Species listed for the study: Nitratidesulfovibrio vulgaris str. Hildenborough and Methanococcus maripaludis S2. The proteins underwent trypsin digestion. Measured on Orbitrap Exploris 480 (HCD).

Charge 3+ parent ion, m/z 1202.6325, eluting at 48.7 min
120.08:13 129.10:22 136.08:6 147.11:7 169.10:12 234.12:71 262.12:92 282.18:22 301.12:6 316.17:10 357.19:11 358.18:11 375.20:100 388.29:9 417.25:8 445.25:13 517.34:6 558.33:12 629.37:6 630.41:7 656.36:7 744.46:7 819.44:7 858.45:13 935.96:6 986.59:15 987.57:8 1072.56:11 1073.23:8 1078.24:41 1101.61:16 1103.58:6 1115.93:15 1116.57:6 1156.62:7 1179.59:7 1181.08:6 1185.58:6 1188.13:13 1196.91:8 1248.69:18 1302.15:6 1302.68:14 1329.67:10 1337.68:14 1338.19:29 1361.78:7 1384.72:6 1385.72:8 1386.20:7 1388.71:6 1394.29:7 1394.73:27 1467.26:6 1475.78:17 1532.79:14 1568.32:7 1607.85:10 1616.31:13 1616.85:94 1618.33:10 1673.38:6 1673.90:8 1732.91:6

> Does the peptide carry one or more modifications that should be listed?
No, none to report.

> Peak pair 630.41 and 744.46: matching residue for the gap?
It works out to 114.05, which fits asparagine (N) (residue mass 114.04).

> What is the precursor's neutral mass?
The neutral mass is 3604.876 Da, from (m/z − 1.00728) × 3.

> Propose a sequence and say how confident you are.
NFLPALYLANDGKIDIDQENLFDELNLELKK
P(correct): 99%

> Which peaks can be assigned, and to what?
  147.11 y1 +K
  388.29 y3 +LK
  517.34 y4 +E
  630.41 y5 +L
  744.46 y6 +N
  986.59 y8 +EL
  1101.61 y9 +D
  1248.69 y10 +F
  1361.78 y11 +L
  1732.91 y14 +QEN
  1302.15 y22²⁺
  1337.68 y23²⁺ +A
  1475.78 y25²⁺ +YL
  262.12 b2 +NF
  375.20 b3 +L
  819.44 b7
  1179.59 b21²⁺
  129.10 y1-H2O
  858.45 y14-NH3²⁺
  1385.72 y24-NH3²⁺
  1467.26 y25-NH3²⁺
  1607.85 y28-NH3²⁺
  357.19 b3-H2O
  358.18 b3-NH3
  234.12 a2
  169.10 internal PA
  282.18 internal LPA
  301.12 internal AND
  445.25 internal PALY
  558.33 internal PALYL
  629.37 internal PALYLA
  120.08 F immonium
  136.08 Y immonium
  1338.19 y23²⁺ 13C

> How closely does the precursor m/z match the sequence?
Referenced to the computed m/z of 1202.6294, the error is +2.5 ppm.

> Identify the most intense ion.
Ion b3 is the peak at m/z 375.20: the first 3 residues (NFL), charge 1+.

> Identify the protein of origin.
Conserved hypothetical archaeal protein (MMP1516, Q6LX37, Methanococcus maripaludis), residues 192 to 222.

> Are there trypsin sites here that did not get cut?
Cleavage was missed after K13 and K30, for a total of 2.